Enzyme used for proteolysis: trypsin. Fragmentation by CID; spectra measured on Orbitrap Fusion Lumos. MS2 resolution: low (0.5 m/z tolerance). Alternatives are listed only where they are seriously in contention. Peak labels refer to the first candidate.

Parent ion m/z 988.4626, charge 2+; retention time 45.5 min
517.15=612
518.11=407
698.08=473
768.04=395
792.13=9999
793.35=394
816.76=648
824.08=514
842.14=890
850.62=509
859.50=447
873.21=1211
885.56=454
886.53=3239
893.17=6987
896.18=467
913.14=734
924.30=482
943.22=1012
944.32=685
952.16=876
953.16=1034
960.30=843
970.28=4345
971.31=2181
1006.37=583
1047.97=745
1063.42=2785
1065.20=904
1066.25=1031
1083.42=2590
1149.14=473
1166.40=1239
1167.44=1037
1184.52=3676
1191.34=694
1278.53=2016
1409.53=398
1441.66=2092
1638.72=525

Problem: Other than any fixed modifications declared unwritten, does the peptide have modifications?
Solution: No, nothing to report.

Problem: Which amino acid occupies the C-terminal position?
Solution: R (arginine).

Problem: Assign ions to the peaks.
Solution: y6 (792.13) | y7 +T (893.17) | y8 +I (1006.37) | y9 +G (1063.42) | y10 +Q (1191.34) | y11 +S (1278.53) | y12 +Y (1441.66) | b6 (698.08) | b8 +SQ (913.14) | b9 +G (970.28) | b10 +I (1083.42) | b11 +T (1184.52) | b13 +PQ (1409.53) | b15 +ND (1638.72) | b5-H2O (517.15) | b7-NH3 (768.04) | b8-NH3 (896.18) | b9-H2O (952.16) | b9-NH3 (953.16) | b10-H2O (1065.20) | b10-NH3 (1066.25) | b11-H2O (1166.40) | b9 isotope (971.31)

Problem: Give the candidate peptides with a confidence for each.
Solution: {"SYANVYSQGITPQNDYR": "near certain, 99%"}

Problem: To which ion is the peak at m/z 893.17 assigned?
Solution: At m/z 893.17 the ion is y7, which denotes the last 7 residues (TPQNDYR), charge 1+.

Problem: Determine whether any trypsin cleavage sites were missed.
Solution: Zero missed sites.

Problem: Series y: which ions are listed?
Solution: y6, y7, y8, y9, y10, y11 and y12.

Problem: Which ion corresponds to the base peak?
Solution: The ion at m/z 792.13 is y6, corresponding to the last 6 residues (PQNDYR), charge 1+.